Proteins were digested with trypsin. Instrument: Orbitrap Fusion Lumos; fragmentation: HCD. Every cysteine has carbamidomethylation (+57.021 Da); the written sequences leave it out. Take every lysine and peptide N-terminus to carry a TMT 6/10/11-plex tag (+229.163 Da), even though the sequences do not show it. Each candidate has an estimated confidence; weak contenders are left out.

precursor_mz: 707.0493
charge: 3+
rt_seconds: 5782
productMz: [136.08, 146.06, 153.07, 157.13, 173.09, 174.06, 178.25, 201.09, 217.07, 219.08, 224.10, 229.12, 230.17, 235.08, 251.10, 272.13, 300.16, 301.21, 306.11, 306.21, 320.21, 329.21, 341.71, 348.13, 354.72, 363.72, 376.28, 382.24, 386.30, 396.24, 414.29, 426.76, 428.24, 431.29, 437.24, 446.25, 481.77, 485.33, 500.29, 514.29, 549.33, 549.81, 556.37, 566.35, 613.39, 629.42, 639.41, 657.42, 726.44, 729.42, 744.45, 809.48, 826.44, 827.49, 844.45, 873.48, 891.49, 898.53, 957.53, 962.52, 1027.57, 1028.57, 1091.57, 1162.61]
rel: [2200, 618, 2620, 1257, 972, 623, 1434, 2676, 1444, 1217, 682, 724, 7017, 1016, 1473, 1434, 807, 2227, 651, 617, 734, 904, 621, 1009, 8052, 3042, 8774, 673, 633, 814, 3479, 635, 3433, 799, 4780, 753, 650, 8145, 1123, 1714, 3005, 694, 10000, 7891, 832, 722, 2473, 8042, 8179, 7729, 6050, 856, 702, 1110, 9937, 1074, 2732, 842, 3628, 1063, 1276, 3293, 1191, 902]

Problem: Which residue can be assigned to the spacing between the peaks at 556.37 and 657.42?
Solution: Difference 101.05, in line with threonine (T) (residue mass 101.05).

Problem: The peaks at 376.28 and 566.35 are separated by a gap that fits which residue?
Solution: The spacing of 190.07 matches tryptophan (W) with oxidation to kynurenine, whose residue mass is 190.07.

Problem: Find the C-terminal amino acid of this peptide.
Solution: K = lysine.

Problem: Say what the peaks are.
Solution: 136.08: imm Y, 173.09: internal AT, 201.09: internal AE, 217.07: internal SM(ox)-H2O, 219.08: internal M(ox)A, 229.12: internal ID, 230.17: cleaved tag, 235.08: internal SM(ox), 272.13: internal AEA, 300.16: internal AID, 301.21: b1+, 306.11: internal SM(ox)A, 348.13: internal M(ox)AE, 376.28: y1+, 386.30: a2+, 414.29: b2+, 485.33: b3+, 549.33: y2-NH3+, 556.37: b4+, 566.35: y2+, 629.42: a5+, 639.41: b5-H2O+, 657.42: b5+, 726.44: b6-H2O+, 729.42: y3+, 744.45: b6+, 826.44: y4-H2O+, 827.49: b7-CH4SO+, 844.45: y4+, 873.48: b7-H2O+, 891.49: b7+, 898.53: b8-CH4SO+, 957.53: y5+, 962.52: b8+, 1027.57: b9-CH4SO+, 1028.57: y6+, 1091.57: b9+, 1162.61: b10+

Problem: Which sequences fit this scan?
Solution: ALAATSM(ox)AEAIDYW(kyn)K
ID confidence: 90%

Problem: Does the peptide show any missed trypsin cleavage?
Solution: None present.

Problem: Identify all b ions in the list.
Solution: b1, b2, b3, b4, b5, b6, b7, b8, b9 and b10.

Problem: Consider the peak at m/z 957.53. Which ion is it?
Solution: At m/z 957.53: y5+, corresponding to the last 5 residues (IDYWK), charge 1+.

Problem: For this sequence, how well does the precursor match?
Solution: Error in ppm: +8.9 (calculated m/z 707.0430).